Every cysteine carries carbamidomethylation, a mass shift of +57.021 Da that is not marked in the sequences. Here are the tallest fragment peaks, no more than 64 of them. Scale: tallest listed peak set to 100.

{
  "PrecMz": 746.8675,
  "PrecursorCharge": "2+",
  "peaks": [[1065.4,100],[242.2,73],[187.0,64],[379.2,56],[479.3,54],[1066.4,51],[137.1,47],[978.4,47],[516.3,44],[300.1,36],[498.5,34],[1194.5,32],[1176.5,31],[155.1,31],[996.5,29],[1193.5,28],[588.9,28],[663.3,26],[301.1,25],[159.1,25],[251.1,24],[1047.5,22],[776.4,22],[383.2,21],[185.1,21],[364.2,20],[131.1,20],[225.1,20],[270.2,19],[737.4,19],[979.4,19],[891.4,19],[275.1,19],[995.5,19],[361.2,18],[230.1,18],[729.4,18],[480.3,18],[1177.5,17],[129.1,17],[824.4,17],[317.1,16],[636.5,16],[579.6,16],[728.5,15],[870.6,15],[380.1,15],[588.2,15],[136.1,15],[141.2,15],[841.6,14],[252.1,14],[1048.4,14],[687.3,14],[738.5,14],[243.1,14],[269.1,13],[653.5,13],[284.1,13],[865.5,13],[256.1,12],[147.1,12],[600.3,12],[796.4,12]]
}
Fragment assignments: 155.1 (y1 +K(+8)) | 242.2 (y2 +S) | 379.2 (y3 +H) | 516.3 (y4 +H) | 663.3 (y5 +F) | 776.4 (y6 +L) | 891.4 (y7 +D) | 978.4 (y8 +S) | 1065.4 (y9 +S) | 1193.5 (y10 +Q) | 187.0 (b2 +GE) | 300.1 (b3 +L) | 137.1 (y1-H2O) | 225.1 (y2-NH3) | 361.2 (y3-H2O) | 1047.5 (y9-H2O) | 159.1 (a2) | 380.1 (y3 isotope) | 979.4 (y8 isotope) | 1066.4 (y9 isotope)
Call: GELQSSDLFHHSK(+8) 0.99
Modified residues: a heavy SILAC label on K13 | Bond coverage: 11 of 12 | Source protein: Procollagen-lysine,2-oxoglutarate 5-dioxygenase 1 (PLOD1, Q02809) | Position in protein: 464-476 | Organism: Homo sapiens | Precursor neutral mass: 1491.720 Da

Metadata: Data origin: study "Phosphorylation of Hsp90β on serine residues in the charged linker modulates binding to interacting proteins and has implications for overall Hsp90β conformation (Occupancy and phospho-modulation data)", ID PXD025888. This sample is of Homo sapiens origin. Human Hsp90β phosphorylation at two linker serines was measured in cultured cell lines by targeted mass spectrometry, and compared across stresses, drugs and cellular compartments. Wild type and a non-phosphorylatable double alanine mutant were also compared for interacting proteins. The peptides were measured on Orbitrap Fusion. The fragment scans are low resolution (about ±0.5 m/z).